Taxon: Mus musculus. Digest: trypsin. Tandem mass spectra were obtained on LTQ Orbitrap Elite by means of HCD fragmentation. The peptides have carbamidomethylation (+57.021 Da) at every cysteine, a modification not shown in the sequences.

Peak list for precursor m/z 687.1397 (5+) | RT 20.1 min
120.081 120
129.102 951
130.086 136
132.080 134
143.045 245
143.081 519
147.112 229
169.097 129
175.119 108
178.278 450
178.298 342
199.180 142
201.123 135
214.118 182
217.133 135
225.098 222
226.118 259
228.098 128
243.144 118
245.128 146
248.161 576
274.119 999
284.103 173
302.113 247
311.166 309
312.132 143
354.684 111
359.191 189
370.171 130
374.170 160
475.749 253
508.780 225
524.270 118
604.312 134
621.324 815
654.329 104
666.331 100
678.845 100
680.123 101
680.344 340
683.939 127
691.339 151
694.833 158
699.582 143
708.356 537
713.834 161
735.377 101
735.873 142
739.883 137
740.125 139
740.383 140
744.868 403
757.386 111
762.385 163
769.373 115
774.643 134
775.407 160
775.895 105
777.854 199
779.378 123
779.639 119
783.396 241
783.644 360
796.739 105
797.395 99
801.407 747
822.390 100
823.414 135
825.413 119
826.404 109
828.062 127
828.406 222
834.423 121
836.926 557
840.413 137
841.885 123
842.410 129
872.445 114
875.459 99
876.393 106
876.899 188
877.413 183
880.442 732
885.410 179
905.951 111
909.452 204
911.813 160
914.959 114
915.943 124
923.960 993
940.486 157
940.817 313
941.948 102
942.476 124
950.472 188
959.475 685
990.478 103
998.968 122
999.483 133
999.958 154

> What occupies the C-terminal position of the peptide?
Residue: lysine (K).

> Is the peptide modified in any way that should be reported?
No.

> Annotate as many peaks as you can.
y1 +K 147.112, y2 +T 248.161, y4 +FE 524.270, y5 +P 621.324, y5 2+ 311.166, y6 +S 708.356, y6 2+ 354.684, y8 2+ +NK 475.749, y11 2+ +LED 654.329, y13 2+ +NK 775.407, y15 2+ +SL 875.459, y24 3+ 940.486, b2 +DW 302.113, b12 2+ 713.834, b13 2+ +Q 777.854, b14 2+ +Q 841.885, b15 2+ +S 885.410, b16 2+ +L 941.948, b17 2+ +N 998.968, b21 3+ 828.062, y1-H2O 129.102, y1-NH3 130.086, y3-H2O 359.191, y6-NH3 691.339, y14-NH3 2+ 823.414, b2-H2O 284.103, b15-H2O 2+ 876.393, b15-NH3 2+ 876.899, a2 274.119, internal SSH 312.132, internal PFE 374.170, Imm-F 120.081, y24 3+ isotope 940.817

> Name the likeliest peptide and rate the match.
DWSSHSTICRPVQQSLNKLEDNKSPFETK (0.99)